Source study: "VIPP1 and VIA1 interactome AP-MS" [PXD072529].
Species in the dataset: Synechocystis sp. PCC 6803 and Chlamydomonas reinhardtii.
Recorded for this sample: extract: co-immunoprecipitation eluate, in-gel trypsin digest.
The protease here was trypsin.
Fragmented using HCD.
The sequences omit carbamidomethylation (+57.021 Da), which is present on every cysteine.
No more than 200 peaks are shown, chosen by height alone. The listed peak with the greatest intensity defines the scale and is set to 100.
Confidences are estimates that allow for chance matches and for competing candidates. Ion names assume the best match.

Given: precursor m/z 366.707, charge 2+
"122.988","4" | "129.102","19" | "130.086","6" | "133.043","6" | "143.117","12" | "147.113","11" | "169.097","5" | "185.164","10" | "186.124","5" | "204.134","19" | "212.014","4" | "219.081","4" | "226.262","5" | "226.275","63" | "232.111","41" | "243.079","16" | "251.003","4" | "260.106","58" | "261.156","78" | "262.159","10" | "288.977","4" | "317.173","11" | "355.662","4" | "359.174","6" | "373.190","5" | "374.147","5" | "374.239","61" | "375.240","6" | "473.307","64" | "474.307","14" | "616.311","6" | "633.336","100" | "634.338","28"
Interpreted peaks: 147.113 y(1)+ +K; 204.134 y(2)+ +G; 261.156 y(3)+ +G; 374.239 y(4)+ +I; 473.307 y(5)+ +V; 633.336 y(6)+ +C; 317.173 y(6)++; 260.106 b(2)+ +VC; 359.174 b(3)+ +V; 129.102 y(1)-H2O+; 130.086 y(1)-NH3+; 186.124 y(2)-H2O+; 616.311 y(6)-NH3+; 232.111 a(2)+; 373.190 internal CVI; 133.043 Imm-C(cam); 262.159 y(3)+ isotope; 375.240 y(4)+ isotope; 474.307 y(5)+ isotope; 634.338 y(6)+ isotope
Peptide matches:
1. VCVIGGK, probability 99%
PTMs: only the fixed ones
Molecular formula: C31H57N9O9S
Monoisotopic mass: 731.4000 Da
Matched intensity: 80%
Cleavages seen: 6 of 6
Observed mass: 731.399 Da
Order not fixed by the main ion series: none